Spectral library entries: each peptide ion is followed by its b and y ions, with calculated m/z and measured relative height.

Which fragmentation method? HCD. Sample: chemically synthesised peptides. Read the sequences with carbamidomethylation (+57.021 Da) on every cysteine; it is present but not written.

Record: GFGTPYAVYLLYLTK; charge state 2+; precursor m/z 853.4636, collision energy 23
147.113 | 5 "y1"
205.097 | 20 "b2"
248.160 | 7 "y2"
262.119 | 16 "b3"
361.245 | 7 "y3"
363.166 | 59 "b4"
524.308 | 11 "y4"
623.282 | 2 "b6"
637.392 | 7 "y5"
672.384 | 95 "y11^2+"
694.320 | 5 "b7"
722.908 | 14 "y12^2+"
750.476 | 7 "y6"
793.388 | 5 "b8"
913.539 | 23 "y7"
1012.608 | 16 "y8"
1083.645 | 18 "y9"
1246.708 | 9 "y10"
1343.761 | 100 "y11"
1501.830 | 7 "y13"

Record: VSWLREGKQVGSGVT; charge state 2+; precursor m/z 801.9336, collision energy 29
187.108 | 16 "b2"
219.134 | 7 "y2"
373.187 | 9 "b3"
420.209 | 13 "y5"
519.277 | 16 "y6"
542.799 | 32 "b9^2+"
592.333 | 24 "b10^2+"
620.844 | 13 "b11^2+"
642.372 | 22 "b5"
647.336 | 11 "y7"
664.359 | 24 "b12^2+"
692.870 | 59 "b13^2+"
708.883 | 11 "y13^2+"
742.404 | 100 "b14^2+"
752.399 | 26 "y14^2+"
771.415 | 25 "b6"
828.436 | 11 "b7"
832.452 | 7 "y9"
956.531 | 42 "b8"
961.495 | 9 "y10"
1084.590 | 42 "b9"
1117.596 | 6 "y11"
1183.658 | 50 "b10"
1230.680 | 8 "y12"
1240.680 | 16 "b11"
1384.733 | 11 "b13"

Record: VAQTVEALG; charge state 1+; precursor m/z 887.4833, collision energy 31
171.113 | 25 "b2"
189.123 | 7 "y2"
299.171 | 84 "b3"
400.219 | 100 "b4"
499.287 | 31 "b5"
628.330 | 33 "b6"
699.367 | 69 "b7"
812.451 | 16 "b8"

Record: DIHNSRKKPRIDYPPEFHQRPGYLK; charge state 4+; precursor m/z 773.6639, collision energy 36
147.113 | 88 "y1"
260.197 | 19 "y2"
284.130 | 8 "b5^2+"
366.177 | 10 "b3"
487.608 | 12 "b12^3+"
490.275 | 3 "b8^2+"
499.780 | 27 "y8^2+"
541.962 | 7 "b13^3+"
573.314 | 19 "y9^2+"
574.313 | 25 "b14^3+"
577.334 | 14 "y5"
616.852 | 12 "b10^2+"
649.678 | 7 "b16^3+"
673.394 | 17 "b11^2+"
686.362 | 5 "y11^2+"
730.908 | 100 "b12^2+"
734.888 | 17 "y12^2+"
744.387 | 7 "b18^3+"
787.073 | 5 "b19^3+"
812.439 | 36 "b13^2+"
816.420 | 8 "y13^2+"
839.107 | 8 "b20^3+"
851.448 | 7 "b7"
861.494 | 32 "y7"
890.465 | 15 "b22^3+"
930.476 | 20 "y15^2+"
944.820 | 22 "b23^3+"
982.514 | 17 "b24^3+"
998.553 | 14 "y8"
1047.548 | 17 "b17^2+"

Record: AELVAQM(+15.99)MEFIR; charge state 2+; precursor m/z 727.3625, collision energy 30
175.119 | 14 "y1"
201.087 | 60 "b2"
288.203 | 5 "y2"
314.171 | 85 "b3"
413.239 | 20 "b4"
435.271 | 7 "y3"
484.277 | 7 "b5"
564.314 | 11 "y4"
695.354 | 5 "y5"
842.390 | 23 "y6"
970.448 | 38 "y7"
1041.486 | 100 "y8"
1140.554 | 27 "y9"
1253.638 | 8 "y10"

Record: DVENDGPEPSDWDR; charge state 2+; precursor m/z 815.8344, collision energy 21
175.119 | 9 "y1"
215.103 | 18 "b2"
290.146 | 9 "y2"
344.145 | 17 "b3"
458.188 | 7 "b4"
476.225 | 9 "y3"
501.220 | 5 "y8^2+"
529.731 | 4 "y9^2+"
573.215 | 24 "b5"
587.244 | 3 "y10^2+"
591.252 | 8 "y4"
630.237 | 13 "b6"
644.265 | 22 "y11^2+"
678.284 | 4 "y5"
708.787 | 36 "y12^2+"
775.337 | 100 "y6"
856.332 | 24 "b8"
1001.432 | 40 "y8"
1040.417 | 5 "b10"
1058.454 | 52 "y9"
1155.444 | 5 "b11"
1173.481 | 19 "y10"
1287.524 | 16 "y11"
1416.566 | 7 "y12"
1456.550 | 2 "b13"

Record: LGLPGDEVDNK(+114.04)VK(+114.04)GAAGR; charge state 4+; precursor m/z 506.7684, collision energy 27
171.113 | 10 "b2"
175.119 | 2 "y1"
232.140 | 3 "y2"
284.197 | 7 "b3"
303.178 | 7 "y3"
337.191 | 19 "y6^2+"
374.215 | 5 "y4"
386.725 | 8 "y7^2+"
431.236 | 40 "y5"
448.244 | 1 "y11^3+"
507.794 | 7 "y8^2+"
553.298 | 4 "b6"
564.815 | 9 "y9^2+"
580.959 | 100 "y15^3+"
618.654 | 5 "y16^3+"
622.329 | 22 "y10^2+"
626.812 | 1 "b11^2+"
637.661 | 1 "y17^3+"
671.863 | 8 "y11^2+"
673.374 | 21 "y6"
682.341 | 11 "b7"
736.384 | 2 "y12^2+"
772.442 | 6 "y7"
781.409 | 1 "b8"
793.898 | 4 "y13^2+"
822.408 | 8 "y14^2+"
870.935 | 10 "y15^2+"

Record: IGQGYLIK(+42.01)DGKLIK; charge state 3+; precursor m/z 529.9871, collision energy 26
147.113 | 9 "y1"
171.113 | 9 "b2"
279.702 | 6 "y5^2+"
299.171 | 5 "b3"
337.216 | 2 "y6^2+"
422.269 | 5 "y7^2+"
478.811 | 8 "y8^2+"
519.256 | 2 "b5"
535.353 | 12 "y9^2+"
558.397 | 6 "y5"
616.884 | 5 "y10^2+"
632.340 | 2 "b6"
645.395 | 36 "y11^2+"
673.424 | 14 "y6"
709.424 | 21 "y12^2+"
737.935 | 100 "y13^2+"
843.530 | 13 "y7"
956.614 | 8 "y8"
1069.698 | 3 "y9"
1215.673 | 3 "b11"

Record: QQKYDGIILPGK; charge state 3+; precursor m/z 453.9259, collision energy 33
147.113 | 12 "y1"
204.134 | 15 "y2"
257.124 | 2 "b2"
301.187 | 100 "y3"
414.271 | 22 "y4"
527.355 | 12 "y5"
697.461 | 1 "y7"
720.331 | 3 "b6"
833.415 | 2 "b7"